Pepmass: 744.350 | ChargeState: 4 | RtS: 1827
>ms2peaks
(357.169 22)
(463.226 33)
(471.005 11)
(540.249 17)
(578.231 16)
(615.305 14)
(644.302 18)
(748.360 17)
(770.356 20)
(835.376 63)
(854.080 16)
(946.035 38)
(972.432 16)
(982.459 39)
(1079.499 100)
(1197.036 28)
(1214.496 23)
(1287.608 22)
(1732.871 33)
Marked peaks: 578.23 y(6); 748.36 y(8); 835.38 y(9); 982.46 y(10); 1079.50 y(11); 540.25 y(11)++
Proposed peptide: DAAVVQVASSEHKSENNEPFSGLDGGDSK [60%]; else other [40%]

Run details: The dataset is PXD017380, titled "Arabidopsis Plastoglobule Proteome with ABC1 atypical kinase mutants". Species sampled: Arabidopsis thaliana. Recorded for this sample: strain: Col-0; time: 2.5 weeks growth; medium: soil, 16 hour photoperiod. Protein cleavage by trypsin. Recorded on Q Exactive.